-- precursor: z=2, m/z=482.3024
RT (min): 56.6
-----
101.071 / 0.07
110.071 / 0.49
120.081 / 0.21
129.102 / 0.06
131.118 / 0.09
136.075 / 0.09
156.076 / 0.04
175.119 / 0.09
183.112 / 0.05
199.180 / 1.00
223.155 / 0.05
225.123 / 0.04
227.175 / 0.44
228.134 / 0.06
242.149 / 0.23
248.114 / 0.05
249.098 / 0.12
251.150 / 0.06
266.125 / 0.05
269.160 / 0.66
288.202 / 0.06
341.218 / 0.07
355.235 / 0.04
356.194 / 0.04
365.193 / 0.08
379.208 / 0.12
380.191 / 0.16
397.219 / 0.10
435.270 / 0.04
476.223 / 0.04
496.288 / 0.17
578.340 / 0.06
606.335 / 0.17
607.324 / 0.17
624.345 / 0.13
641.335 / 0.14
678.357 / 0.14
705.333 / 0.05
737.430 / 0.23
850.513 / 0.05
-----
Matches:
1) LLLQVQHI (almost certain, 99%)
PTMs: none
Formula: C45H78N12O11
Calculated mass: 962.5913 Da
Mass error: -1.1 ppm
Bond coverage: 6 of 7
From protein: ADP,ATP carrier protein (sesB, Q26365)
Taxon: Drosophila melanogaster
Residues whose order the peaks leave open: H7-I8
Marked peaks:
269.160,y2 +HI
397.219,y3 +Q
496.288,y4 +V
624.345,y5 +Q
737.430,y6 +L
850.513,y7 +L
227.175,b2 +LL
251.150,y2-H2O
379.208,y3-H2O
380.191,y3-NH3
607.324,y5-NH3
199.180,a2
228.134,int(QV)
242.149,int(LQ)
266.125,int(QH)
341.218,int(LQV)
355.235,int(LLQ)
356.194,int(QVQ)
365.193,int(VQH)
101.071,Imm-Q
110.071,Imm-H

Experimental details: The sample under study is from Drosophila melanogaster. Enzymatic digestion was performed using trypsin. Peptides were fragmented with HCD and the spectra were recorded on Q Exactive.